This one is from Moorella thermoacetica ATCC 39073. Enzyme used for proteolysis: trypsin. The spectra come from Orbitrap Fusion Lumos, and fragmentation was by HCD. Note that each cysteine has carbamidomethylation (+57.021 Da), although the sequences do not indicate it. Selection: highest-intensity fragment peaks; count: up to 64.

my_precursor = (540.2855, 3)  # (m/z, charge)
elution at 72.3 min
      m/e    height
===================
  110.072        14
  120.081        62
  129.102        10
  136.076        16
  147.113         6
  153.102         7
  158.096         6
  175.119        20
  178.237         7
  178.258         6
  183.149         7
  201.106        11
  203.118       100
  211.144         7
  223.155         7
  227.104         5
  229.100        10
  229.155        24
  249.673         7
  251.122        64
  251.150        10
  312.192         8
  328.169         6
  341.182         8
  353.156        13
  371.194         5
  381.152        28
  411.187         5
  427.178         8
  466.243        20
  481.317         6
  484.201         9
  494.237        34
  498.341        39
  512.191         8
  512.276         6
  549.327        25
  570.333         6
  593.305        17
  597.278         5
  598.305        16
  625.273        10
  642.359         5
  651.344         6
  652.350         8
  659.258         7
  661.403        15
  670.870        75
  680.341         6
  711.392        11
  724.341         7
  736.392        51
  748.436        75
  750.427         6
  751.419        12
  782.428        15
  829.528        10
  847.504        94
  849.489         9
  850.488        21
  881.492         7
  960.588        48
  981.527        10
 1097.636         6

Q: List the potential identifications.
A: FMGGEHLVSYPLIR
P(correct): 99%

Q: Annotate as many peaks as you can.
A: y7 = 847.504, y6 = 748.436, y12++ = 670.870, a2 = 251.122, Imm-F = 120.081, y13++ = 736.392, y8 = 960.588, y4 = 498.341, GGEH internal = 381.152, y9++ = 549.327, y1 = 175.119, Imm-Y = 136.076, y5 = 661.403, Imm-H = 110.072, HL internal = 251.150, PL-CO internal = 183.149, b6 = 659.258, HL-CO internal = 223.155, PL internal = 211.144, y4++ = 249.673, y4-NH3 = 481.317, y11++ = 642.359

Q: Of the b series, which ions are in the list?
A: b6.

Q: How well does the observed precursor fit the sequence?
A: The theoretical m/z is 540.2852, which gives an error of +0.6 ppm.

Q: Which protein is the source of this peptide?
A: Agmatinase (Moth_1815, Q2RHH4), residues 111 to 124 (not unique: other genes encoding it, 1).